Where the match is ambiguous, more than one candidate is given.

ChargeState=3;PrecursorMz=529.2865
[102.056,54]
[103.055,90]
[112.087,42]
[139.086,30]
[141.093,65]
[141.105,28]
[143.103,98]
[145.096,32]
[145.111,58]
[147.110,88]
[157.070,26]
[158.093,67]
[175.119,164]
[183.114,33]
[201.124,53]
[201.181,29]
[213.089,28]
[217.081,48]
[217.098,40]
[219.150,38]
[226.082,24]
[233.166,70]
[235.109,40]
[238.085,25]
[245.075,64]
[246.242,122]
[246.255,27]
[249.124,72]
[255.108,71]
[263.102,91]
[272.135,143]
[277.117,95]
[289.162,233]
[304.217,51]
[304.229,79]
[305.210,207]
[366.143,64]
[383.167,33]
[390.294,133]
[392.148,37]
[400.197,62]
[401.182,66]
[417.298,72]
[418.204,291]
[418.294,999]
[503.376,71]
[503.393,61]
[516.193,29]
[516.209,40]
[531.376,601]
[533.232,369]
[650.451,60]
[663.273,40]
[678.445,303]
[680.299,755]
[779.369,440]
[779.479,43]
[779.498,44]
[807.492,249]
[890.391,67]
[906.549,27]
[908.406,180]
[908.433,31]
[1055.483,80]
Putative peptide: [+304.2054]-ILFEVFDENR
P(correct): 0.50
Close rivals: [+304.2054]-LLFEVFDENR - 0.50
I/L variants: identical fragment masses.
Measured neutral mass: 1584.838 Da
Peak labels for the first candidate: 175.119 (y1), 289.162 (y2), 418.204 (y3), 533.232 (y4), 680.299 (y5), 779.369 (y6), 908.406 (y7), 1055.483 (y8), 418.294 (b1), 531.376 (b2), 678.445 (b3), 807.492 (b4), 158.093 (y1-NH3), 272.135 (y2-NH3), 400.197 (y3-H2O), 401.182 (y3-NH3), 516.209 (y4-NH3), 663.273 (y5-NH3), 890.391 (y7-H2O), 650.451 (a3), 779.498 (a4), 217.081 (int DE-CO), 235.109 (int FD-CO), 245.075 (int DE), 249.124 (int FE-CO), 263.102 (int FD), 277.117 (int FE), 392.148 (int FDE), 102.056 (Imm-E), 112.087 (Imm-R-NH3), 305.210 (cleaved tag)

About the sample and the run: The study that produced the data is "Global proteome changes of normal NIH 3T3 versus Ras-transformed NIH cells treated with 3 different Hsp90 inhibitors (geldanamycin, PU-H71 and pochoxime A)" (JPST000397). The sample comes from Mus musculus. Recorded for this sample: material: cultured fibroblast cells; time: 24 h treatment; medium: DMEM with 10% fetal bovine serum; mixed in run: normal NIH-3T3 and Ras-transformed NIH-3T3 cells treated with vehicle (DMSO), geldanamycin, PU-H71 or pochoxime A. enzyme=trypsin. Instrument | TripleTOF 5600.